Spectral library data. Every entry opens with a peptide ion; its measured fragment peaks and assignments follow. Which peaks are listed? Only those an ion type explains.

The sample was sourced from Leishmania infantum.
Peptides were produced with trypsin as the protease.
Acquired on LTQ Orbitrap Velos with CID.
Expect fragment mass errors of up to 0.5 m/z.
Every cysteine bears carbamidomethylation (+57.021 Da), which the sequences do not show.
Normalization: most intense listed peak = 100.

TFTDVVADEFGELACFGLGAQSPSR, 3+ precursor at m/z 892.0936
359.43;14 y(3), 446.32;59 y(4), 546.33;10 b(5)-H2O,
564.32;13 b(5), 574.36;47 y(5), 575.42;11 y(5) isotope,
590.52;9 y(11)++, 645.48;63 y(6), 663.46;23 b(6),
664.49;9 b(6) isotope, 702.45;100 y(7), 703.48;44 y(7) isotope,
734.45;17 b(7), 735.48;10 b(7) isotope, 748.63;14 b(14)++,
815.43;18 y(8), 849.41;28 b(8) or y(16)++, 872.61;27 y(9),
930.86;47 b(17)++, 971.06;11 y(18)++, 1002.57;15 y(10)-NH3,
1006.85;46 y(19)++, 1015.80;22 b(19)++, 1019.73;13 y(10),
1105.95;9 y(21)++ or b(21)-H2O++, 1115.10;13 b(21)++, 1125.61;17 b(10),
1158.88;85 b(22)++, 1179.67;11 y(11), 1213.84;20 y(23)++,
1311.75;20 b(12), 1312.72;15 b(12) isotope, 1424.84;11 b(13),
1425.79;7 b(13) isotope, 1477.73;12 b(14)-H2O, 1495.78;22 b(14),
1637.80;8 b(15)-H2O, 1655.92;8 b(15)
Estimated confidence: highly likely, 90%

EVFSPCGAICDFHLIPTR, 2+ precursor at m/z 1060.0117
373.29;59 y(3), 486.36;15 y(4), 599.53;15 y(5),
736.61;18 y(6), 829.38;93 y(14)++, 872.68;60 y(15)++,
883.71;40 y(7), 884.86;17 y(7) isotope, 946.30;52 y(16)++,
995.80;9 y(17)++, 1158.69;58 y(9), 1159.79;31 y(9) isotope,
1236.76;22 b(11), 1271.83;17 y(10), 1272.81;15 y(10) isotope,
1342.77;23 y(11), 1399.75;26 y(12), 1400.91;17 y(12) isotope,
1520.74;9 b(13), 1615.81;15 b(14)-H2O, 1616.88;12 b(14)-H2O isotope,
1633.88;23 b(14), 1635.01;10 b(14) isotope, 1656.99;51 y(14),
1657.92;35 y(14) isotope, 1728.99;50 b(15)-H2O, 1729.85;44 b(15)-H2O isotope,
1747.02;100 b(15), 1747.93;73 b(15) isotope
Estimated confidence: almost certain, 99%